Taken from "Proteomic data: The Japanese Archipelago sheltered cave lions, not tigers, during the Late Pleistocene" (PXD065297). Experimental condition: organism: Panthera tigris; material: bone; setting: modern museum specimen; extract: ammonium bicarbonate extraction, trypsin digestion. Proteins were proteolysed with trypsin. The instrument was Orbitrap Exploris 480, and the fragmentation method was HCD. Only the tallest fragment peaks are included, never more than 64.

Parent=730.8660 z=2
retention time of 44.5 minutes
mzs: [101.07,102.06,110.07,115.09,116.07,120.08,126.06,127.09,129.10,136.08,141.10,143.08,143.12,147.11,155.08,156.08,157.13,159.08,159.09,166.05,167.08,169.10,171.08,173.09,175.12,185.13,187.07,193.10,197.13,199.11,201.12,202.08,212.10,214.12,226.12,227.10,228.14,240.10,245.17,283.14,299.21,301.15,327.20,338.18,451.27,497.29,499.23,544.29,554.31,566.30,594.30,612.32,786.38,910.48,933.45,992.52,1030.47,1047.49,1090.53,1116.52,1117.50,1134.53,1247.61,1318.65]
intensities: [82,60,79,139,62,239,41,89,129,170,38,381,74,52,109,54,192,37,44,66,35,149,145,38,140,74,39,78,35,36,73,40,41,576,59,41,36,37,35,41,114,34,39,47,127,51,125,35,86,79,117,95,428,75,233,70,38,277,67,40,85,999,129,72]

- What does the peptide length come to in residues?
  13 residues in total.

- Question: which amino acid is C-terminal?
  The residue is arginine (R).

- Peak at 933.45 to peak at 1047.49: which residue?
  For a gap of 114.04, the match is asparagine (N), with residue mass 114.04.

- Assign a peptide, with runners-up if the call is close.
  1. AAAISNFGYDLYR | almost certain, 99%

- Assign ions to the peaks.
  a2 at 115.09, F immonium at 120.08, Y immonium at 136.08, b2 at 143.08, int AI-CO at 157.13, y1 at 175.12, int AI at 185.13, int IS at 201.12, int SN at 202.08, b3 at 214.12, a4 at 299.21, b4 at 327.20, y2 at 338.18, y3 at 451.27, y4 at 566.30, y6 at 786.38, y7 at 933.45, y8-NH3 at 1030.47, y8 at 1047.49, y9-H2O at 1116.52, y9-NH3 at 1117.50, y9 at 1134.53, y10 at 1247.61, y11 at 1318.65

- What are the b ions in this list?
  b2, b3 and b4.